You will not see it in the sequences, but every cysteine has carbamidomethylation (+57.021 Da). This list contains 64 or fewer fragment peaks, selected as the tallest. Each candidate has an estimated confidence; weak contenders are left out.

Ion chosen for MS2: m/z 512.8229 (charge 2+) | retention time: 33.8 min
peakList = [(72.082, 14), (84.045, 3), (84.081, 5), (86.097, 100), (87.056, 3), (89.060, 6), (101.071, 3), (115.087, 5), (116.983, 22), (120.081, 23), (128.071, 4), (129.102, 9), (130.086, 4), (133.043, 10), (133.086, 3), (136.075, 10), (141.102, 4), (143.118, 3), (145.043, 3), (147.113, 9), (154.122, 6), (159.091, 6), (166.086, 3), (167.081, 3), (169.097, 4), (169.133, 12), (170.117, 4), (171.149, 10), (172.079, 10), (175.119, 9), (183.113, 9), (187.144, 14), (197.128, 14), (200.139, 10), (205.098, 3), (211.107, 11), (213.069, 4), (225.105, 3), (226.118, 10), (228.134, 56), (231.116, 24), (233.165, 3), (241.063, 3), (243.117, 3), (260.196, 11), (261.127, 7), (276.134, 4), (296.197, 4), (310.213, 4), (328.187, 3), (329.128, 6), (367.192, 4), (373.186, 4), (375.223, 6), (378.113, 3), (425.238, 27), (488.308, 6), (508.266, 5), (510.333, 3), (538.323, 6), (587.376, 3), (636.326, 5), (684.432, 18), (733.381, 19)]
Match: INIPVLDIK (near certain)
Molecular formula: C48H85N11O13
Calculated monoisotopic mass: 1023.6328 Da
Precursor mass error: -1.5 ppm
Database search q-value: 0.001
Source protein: Reversion-inducing cysteine-rich protein with Kazal motifs (RECK, O95980)
Protein's organism: Homo sapiens
Precursor neutral mass: 1023.631 Da
Specificity: one end was not made by the enzyme
Order taken from the database: I1-N2
Fragment assignments:
imm V	72.08
imm K-NH3	84.08
imm L/I	86.10
imm N	87.06
y1-H2O	129.10
y1-NH3	130.09
y1	147.11
a2	200.14
b2-NH3	211.11
b2	228.13
y2	260.20
IPV internal	310.21
VLD internal	328.19
y3	375.22
PVLD internal	425.24
y4	488.31
PVLDI internal	538.32
y5	587.38
y6	684.43

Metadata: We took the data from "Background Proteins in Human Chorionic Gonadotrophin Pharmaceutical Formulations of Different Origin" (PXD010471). Derived from Homo sapiens. Formulations dissolved in 50 mM TEAB, reduced with DTT, alkylated with iodoacetamide, trypsin-digested overnight; LC-MS/MS on a Q Exactive. The sample was digested using trypsin. Peptides were fragmented with HCD and the spectra were recorded on Q Exactive.